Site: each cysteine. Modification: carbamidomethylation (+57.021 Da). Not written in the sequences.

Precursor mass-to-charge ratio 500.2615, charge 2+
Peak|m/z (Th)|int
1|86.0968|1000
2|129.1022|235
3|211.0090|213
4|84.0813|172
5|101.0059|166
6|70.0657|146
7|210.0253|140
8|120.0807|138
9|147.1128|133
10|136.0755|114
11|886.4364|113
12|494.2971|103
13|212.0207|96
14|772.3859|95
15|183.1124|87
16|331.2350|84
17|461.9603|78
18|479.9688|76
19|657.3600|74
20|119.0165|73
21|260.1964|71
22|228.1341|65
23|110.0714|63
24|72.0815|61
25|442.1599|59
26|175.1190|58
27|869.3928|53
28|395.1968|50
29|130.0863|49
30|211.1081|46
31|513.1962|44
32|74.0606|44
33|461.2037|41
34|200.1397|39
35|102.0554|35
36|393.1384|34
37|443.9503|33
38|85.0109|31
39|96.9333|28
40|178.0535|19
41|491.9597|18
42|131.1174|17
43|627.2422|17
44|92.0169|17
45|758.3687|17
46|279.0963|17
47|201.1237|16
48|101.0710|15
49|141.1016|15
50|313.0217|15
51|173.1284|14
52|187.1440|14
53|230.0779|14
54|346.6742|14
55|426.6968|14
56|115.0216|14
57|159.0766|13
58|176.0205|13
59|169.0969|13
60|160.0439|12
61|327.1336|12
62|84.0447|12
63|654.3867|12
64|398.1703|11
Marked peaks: 84.08 K-NH3 immonium, 86.10 L/I immonium, 129.10 y1-H2O, 130.09 y1-NH3, 136.08 Y immonium, 147.11 y1, 200.14 a2, 211.11 b2-NH3, 228.13 b2, 230.08 int. ND, 260.20 y2, 279.10 int. DY, 327.13 int. YY, 331.24 y3, 393.14 int. NDY, 398.17 int. YYA, 442.16 int. DYY, 494.30 y4, 513.20 int. DYYA, 657.36 y5, 772.39 y6, 886.44 y7
Candidate: LNDYYALK - 0.99
Modifications: none
Calculated monoisotopic mass: 998.5073 Da
Intensity explained: 56%
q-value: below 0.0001
Protein: Protein smoothened (smo, P91682)
Position in protein: 127-134
Order taken from the database: none

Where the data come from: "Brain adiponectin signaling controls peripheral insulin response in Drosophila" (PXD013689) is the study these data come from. Material from Drosophila melanogaster was analysed. Anti-Myc µMACS immunoprecipitation from whole larval lysate, SDS elution, trypsin digestion, nanoLC-MS/MS on EASY-nLC 1000 with Q Exactive Plus; Mascot/Proline identification, spectral-count quantification with an edgeR negative-binomial test. The sample: material: whole larvae lysate; extract: anti-Myc immunoprecipitation. The proteins underwent trypsin digestion.